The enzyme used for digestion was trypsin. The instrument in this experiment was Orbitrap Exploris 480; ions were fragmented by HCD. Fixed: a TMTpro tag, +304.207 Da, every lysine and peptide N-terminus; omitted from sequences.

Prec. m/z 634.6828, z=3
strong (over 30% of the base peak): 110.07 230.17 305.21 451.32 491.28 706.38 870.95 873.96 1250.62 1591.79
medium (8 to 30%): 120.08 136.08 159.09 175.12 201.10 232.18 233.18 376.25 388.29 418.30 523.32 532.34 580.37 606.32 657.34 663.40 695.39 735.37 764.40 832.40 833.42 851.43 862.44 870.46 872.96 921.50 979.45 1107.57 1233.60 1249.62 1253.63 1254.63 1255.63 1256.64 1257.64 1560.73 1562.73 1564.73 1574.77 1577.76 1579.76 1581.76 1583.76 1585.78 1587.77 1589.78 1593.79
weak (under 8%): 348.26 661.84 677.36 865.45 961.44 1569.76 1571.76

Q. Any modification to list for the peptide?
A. No, none.

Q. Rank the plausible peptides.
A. ADWSSLSRDEK
Assignment confidence: 99%

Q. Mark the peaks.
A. b2 491.28, y9²⁺ 706.38, y1 451.32, cleaved tag 305.21, b1 376.25, b5 851.43, y3 695.39, y2 580.37, b5-H2O 833.42, immonium W 159.09, y5-NH3 921.50, b4 764.40, a1 348.26, b9²⁺ 661.84, b3 677.36

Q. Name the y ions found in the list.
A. y1, y2, y3 and y9.

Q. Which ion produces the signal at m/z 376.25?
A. Ion b1 is the peak at m/z 376.25: the first residue (A), charge 1+.

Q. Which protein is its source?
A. Cytochrome c oxidase subunit 4 isoform 1, mitochondrial (Cox4i1, P19783), residues 68 to 78.